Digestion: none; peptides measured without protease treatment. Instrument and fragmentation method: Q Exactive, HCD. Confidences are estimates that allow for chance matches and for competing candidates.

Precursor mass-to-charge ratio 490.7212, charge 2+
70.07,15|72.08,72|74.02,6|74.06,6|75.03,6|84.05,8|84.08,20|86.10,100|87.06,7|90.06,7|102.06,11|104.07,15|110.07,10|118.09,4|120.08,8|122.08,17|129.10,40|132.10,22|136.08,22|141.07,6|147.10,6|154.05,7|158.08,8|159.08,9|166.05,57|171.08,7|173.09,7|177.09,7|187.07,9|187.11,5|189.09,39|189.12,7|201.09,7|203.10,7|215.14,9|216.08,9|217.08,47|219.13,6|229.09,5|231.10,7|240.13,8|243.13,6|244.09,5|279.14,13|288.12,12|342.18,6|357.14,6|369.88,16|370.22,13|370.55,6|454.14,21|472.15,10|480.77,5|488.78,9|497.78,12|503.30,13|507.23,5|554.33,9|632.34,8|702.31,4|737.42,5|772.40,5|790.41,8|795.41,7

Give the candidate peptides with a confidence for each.
SEASVNNLM(+15.99) (near certain, 99%)

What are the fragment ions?
immonium V 72.08 | immonium E-H2O 84.05 | immonium L/I 86.10 | immonium N 87.06 | immonium E 102.06 | int AS-H2O 141.07 | int AS 159.08 | y1 166.05 | int EA-CO 173.09 | int SV 187.11 | a2 189.09 | int EA 201.09 | y2-CH4SO 215.14 | b2 217.08 | int NN 229.09 | y2 279.14 | b3 288.12 | int NNL 342.18 | b4-H2O 357.14 | y4 507.23 | b7 702.31

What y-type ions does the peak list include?
y1, y2 and y4.

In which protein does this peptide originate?
Mediator of RNA polymerase II transcription subunit 24 (MED24, O75448), residues 374 to 382.